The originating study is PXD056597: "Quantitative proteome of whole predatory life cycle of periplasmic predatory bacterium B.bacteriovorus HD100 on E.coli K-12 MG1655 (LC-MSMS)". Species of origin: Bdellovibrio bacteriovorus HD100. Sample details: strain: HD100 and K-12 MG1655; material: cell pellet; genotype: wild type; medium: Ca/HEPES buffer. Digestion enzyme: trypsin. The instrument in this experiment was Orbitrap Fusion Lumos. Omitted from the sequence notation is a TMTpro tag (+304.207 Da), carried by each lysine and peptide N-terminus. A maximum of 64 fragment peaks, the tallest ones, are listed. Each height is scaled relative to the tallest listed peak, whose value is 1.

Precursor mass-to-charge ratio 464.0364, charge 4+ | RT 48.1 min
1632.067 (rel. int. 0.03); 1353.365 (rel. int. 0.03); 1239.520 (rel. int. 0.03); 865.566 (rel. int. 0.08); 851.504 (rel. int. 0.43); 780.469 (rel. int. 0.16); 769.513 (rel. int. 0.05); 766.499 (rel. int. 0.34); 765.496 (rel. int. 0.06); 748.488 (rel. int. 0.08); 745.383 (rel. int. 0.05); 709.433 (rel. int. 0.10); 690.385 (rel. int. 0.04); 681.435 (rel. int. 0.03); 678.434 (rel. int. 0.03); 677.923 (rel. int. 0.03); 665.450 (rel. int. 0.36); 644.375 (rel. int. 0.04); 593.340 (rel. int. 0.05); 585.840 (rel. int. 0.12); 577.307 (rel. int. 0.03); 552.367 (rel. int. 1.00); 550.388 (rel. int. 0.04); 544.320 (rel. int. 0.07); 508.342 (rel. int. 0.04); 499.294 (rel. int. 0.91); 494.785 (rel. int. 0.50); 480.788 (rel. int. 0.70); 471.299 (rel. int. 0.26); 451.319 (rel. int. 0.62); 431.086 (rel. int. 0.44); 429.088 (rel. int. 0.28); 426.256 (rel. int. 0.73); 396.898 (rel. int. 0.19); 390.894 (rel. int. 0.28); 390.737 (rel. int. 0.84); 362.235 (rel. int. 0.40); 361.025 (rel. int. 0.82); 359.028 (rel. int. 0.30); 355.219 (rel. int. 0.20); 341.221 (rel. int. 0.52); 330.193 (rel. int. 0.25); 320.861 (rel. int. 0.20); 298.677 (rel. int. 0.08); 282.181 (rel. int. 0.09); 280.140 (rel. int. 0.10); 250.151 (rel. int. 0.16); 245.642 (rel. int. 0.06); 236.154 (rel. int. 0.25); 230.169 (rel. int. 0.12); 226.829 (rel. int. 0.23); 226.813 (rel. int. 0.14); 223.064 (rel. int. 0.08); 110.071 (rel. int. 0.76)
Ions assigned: 110.071 -> Imm-H, 250.151 -> b2++, 280.140 -> int(AAH), 282.181 -> int(PIA), 298.677 -> b3++, 330.193 -> b7+++, 355.219 -> b4++, 362.235 -> b1, 390.737 -> b5++, 396.898 -> b9+++, 426.256 -> b6++, 451.319 -> y1, 471.299 -> a2, 494.785 -> b7++, 499.294 -> b2, 544.320 -> b8++, 552.367 -> y2, 585.840 -> b9-H2O++, 665.450 -> y3, 677.923 -> y10++, 681.435 -> a4, 709.433 -> b4, 748.488 -> y4-H2O, 766.499 -> y4, 780.469 -> b5, 851.504 -> b6, 865.566 -> y5
Best candidate: GHPIAAHVTLTK
P(correct): 0.99
Next best: nothing close
Molecular formula: C72[13C]14H143N19[15N]4O21 | Calculated mass: 1852.1180 Da | Error: -0.8 ppm | Share of listed intensity explained: 64% | Backbone bonds with an ion: 11 of 11 | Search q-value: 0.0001 | Source protein: PhoH-like ATPase (phoH, Q6MPT0) | Taxon: Bdellovibrio bacteriovorus | Observed mass: 1852.116 Da | Residues the ladder does not order: none